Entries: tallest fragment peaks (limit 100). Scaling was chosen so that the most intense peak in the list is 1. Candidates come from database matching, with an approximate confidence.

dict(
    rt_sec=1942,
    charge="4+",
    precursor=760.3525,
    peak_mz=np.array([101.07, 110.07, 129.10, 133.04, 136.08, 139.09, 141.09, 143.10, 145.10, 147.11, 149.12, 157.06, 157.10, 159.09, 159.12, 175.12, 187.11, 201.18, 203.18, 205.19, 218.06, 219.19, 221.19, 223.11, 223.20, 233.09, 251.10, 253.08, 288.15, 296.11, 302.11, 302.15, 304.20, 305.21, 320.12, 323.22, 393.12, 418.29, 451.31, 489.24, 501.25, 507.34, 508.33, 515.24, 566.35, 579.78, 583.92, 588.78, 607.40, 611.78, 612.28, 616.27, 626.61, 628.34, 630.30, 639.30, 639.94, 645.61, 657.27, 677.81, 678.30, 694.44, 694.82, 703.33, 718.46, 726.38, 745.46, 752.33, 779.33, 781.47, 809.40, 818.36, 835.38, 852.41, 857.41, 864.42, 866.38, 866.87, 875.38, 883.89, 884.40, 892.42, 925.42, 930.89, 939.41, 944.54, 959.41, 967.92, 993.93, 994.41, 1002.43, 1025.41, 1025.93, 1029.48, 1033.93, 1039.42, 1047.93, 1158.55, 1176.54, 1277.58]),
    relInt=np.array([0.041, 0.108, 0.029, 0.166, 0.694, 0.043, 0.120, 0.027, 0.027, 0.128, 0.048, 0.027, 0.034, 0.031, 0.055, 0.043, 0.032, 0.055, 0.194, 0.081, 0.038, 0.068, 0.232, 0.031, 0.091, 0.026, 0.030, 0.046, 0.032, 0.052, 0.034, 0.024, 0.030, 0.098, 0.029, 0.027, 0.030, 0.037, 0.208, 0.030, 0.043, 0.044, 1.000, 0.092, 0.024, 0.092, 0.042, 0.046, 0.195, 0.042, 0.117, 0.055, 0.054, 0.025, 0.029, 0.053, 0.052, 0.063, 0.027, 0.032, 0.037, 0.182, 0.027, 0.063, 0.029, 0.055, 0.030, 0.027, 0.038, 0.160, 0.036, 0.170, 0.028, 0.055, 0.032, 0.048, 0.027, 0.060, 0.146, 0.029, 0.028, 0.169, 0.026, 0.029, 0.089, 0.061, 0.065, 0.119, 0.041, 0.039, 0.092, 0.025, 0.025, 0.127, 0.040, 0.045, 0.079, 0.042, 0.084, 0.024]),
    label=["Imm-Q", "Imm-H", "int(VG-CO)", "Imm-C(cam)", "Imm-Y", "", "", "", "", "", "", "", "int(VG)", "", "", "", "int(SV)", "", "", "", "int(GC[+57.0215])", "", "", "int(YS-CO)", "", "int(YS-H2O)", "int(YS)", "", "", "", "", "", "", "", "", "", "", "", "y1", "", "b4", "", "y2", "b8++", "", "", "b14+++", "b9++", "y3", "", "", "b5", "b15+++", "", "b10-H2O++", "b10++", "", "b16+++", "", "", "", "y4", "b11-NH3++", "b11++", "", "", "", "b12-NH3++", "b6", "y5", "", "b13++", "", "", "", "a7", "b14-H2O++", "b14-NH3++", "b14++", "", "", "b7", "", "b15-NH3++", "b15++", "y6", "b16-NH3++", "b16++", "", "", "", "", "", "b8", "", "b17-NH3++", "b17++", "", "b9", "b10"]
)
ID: TNERDYIHFTQDDNQGC[+57.0215]YSSVGK[+304.2054]
Estimated confidence: 0.99
Modified residues: carbamidomethylation on C17 and an iTRAQ 8-plex tag on K23
Precursor mass error: +1.0 ppm
Intensity explained: 63%
Bonds covered: 18 of 22
Protein: Metalloendopeptidase (C7M84_021846, A0A423S926)
Organism: Penaeus vannamei

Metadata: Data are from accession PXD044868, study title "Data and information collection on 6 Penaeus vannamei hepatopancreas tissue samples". Taxon: Penaeus vannamei. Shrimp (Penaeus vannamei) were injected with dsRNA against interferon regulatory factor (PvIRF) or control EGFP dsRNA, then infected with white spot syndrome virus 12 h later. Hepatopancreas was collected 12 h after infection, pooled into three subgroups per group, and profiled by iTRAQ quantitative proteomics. Conditions of this sample: material: hepatopancreas; treatment: white spot syndrome virus infection; time: 12 h post infection. Enzyme: trypsin. The mass spectrometer was Q Exactive HF.